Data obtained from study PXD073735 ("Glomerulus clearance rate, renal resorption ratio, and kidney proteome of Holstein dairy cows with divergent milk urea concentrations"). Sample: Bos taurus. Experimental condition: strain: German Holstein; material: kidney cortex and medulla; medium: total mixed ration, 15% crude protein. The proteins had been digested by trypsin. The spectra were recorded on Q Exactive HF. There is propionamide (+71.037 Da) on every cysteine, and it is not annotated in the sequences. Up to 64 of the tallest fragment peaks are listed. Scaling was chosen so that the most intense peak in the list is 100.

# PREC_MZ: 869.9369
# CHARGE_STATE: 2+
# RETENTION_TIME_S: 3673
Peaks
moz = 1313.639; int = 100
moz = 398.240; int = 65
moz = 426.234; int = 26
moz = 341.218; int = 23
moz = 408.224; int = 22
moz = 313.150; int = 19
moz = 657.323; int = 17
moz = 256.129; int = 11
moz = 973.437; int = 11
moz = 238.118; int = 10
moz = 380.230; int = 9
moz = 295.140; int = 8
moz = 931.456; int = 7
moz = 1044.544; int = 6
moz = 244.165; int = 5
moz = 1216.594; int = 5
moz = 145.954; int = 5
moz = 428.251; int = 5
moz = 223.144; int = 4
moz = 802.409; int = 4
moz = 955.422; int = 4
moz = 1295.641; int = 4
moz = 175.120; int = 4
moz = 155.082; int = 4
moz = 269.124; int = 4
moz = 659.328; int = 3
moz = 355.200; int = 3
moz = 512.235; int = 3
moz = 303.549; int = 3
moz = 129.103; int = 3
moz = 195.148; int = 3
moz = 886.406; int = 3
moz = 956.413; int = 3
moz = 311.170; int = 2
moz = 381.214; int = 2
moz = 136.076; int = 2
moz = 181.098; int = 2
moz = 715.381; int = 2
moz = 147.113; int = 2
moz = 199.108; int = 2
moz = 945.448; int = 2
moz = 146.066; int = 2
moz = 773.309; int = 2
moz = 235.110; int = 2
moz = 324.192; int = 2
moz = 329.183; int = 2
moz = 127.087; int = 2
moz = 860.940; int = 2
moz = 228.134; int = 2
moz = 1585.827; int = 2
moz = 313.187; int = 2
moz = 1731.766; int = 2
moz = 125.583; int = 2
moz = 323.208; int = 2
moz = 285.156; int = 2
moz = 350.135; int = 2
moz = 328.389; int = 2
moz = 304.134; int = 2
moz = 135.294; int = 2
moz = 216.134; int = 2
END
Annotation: 127.087 is a2, 129.103 is y1-H2O, 147.113 is y1, 155.082 is b2, 181.098 is int(PT-H2O), 199.108 is int(PT), 228.134 is a3, 238.118 is b3-H2O, 244.165 is y2, 256.129 is b3, 285.156 is a4, 295.140 is b4-H2O, 313.150 is b4, 323.208 is y3-H2O, 324.192 is y3-NH3, 341.218 is y3, 398.240 is a5, 408.224 is b5-H2O, 426.234 is b5, 428.251 is y4, 512.235 is int(PGDIE), 657.323 is y12++, 715.381 is y6, 802.409 is y7, 860.940 is p-H2O++, 931.456 is y8, 1044.544 is y9, 1216.594 is y11, 1295.641 is y12-H2O, 1313.639 is y12
Candidate peptides: {"GPTGIPGDIESCLSPPK": 0.99}
Elemental formula: C75H123N19O26S | Intensity explained: 80% | Backbone bonds with an ion: 13 of 16 | Order not shown by the fragments: G1-P2, G7-D8, C12-L13